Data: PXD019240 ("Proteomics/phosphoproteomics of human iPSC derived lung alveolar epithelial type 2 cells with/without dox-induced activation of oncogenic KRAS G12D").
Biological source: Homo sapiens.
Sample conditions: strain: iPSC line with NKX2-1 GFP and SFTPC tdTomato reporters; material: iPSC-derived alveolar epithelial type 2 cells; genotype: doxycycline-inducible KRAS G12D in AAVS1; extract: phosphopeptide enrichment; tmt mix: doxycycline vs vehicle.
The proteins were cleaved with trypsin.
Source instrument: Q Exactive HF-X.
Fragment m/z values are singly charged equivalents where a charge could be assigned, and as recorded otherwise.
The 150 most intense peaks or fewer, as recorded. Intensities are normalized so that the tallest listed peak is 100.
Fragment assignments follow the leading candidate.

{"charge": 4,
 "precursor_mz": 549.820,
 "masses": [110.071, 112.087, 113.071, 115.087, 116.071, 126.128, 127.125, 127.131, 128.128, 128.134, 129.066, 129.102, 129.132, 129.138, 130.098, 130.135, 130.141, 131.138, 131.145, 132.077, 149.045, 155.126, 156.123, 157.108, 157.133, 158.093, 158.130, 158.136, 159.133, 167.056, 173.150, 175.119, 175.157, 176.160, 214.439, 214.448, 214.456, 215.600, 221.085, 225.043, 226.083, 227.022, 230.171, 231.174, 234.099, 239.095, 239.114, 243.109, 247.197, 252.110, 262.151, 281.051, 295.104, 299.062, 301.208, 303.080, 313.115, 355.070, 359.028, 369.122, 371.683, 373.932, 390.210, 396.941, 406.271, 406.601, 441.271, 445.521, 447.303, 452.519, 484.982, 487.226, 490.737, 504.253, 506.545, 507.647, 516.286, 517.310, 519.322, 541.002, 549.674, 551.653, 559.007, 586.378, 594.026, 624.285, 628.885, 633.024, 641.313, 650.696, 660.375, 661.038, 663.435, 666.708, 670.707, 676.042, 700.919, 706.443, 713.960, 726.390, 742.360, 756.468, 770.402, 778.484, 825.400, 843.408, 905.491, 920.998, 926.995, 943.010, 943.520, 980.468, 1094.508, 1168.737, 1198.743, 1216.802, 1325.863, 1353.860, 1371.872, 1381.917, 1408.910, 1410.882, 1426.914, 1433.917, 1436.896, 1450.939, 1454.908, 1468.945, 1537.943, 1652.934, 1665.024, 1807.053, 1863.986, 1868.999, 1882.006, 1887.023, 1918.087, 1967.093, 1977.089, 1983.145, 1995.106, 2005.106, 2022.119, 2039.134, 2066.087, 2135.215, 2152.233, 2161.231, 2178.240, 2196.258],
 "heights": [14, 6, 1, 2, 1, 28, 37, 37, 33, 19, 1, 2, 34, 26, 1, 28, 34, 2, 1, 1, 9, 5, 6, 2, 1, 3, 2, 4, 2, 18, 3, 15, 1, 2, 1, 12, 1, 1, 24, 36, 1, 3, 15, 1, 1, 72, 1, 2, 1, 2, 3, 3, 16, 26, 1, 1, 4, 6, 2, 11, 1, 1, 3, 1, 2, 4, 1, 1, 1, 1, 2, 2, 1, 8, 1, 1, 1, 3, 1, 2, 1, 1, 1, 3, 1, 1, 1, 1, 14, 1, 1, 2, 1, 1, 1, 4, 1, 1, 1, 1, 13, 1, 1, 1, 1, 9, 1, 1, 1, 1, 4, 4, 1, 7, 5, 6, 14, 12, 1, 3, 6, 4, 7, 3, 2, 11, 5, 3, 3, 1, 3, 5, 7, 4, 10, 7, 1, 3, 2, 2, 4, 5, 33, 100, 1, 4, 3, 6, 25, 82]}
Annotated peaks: 110.07 [imm(H)] | 112.09 [imm(R-NH3)] | 126.13 [tag reporter] | 127.13 [tag reporter] | 127.13 [tag reporter] | 128.13 [tag reporter] | 128.13 [tag reporter] | 129.13 [tag reporter] | 129.14 [tag reporter] | 130.14 [tag reporter] | 130.14 [tag reporter] | 131.14 [tag reporter] | 131.15 [tag reporter] | 157.11 [y1-H2O] | 158.09 [y1-NH3] | 175.12 [y1] | 214.44 [y5(3+)] | 230.17 [cleaved tag] | 231.17 [cleaved tag isotope] | 262.15 [y2] | 301.21 [b1] | 371.68 [y6(2+)] | 390.21 [y3] | 406.27 [b5(3+)] | 487.23 [y4-NH3] | 490.74 [y8(2+)] | 504.25 [y4] | 519.32 [b8(3+)] | 624.29 [y5-NH3] | 641.31 [y5] | 726.39 [y10(2+)] | 742.36 [y6] | 778.48 [b8(2+)] | 825.40 [y7-H2O] | 843.41 [y7] | 980.47 [y8] | 1094.51 [y9] | 1216.80 [b5] | 1325.86 [a6] | 1353.86 [b6] | 1426.91 [a7] | 1436.90 [b7-H2O] | 1454.91 [b7] | 1537.94 [b8-H2O] | 1807.05 [b10] | 1918.09 [b11-NH3] | 2005.11 [b12-NH3] | 2196.26 [prec]
Matches: {"[+229.1629]-AK[+229.1629]SK[+229.1629]NHTTHNQSR": "secure"}
Mods: a TMT 6/10/11-plex tag on the N-terminus, a TMT 6/10/11-plex tag on K2 and a TMT 6/10/11-plex tag on K4
Cleavages seen: 11 of 12
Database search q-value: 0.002
Organism: Homo sapiens
Observed mass: 2195.251 Da
Residues whose order the peaks leave open: K2-S3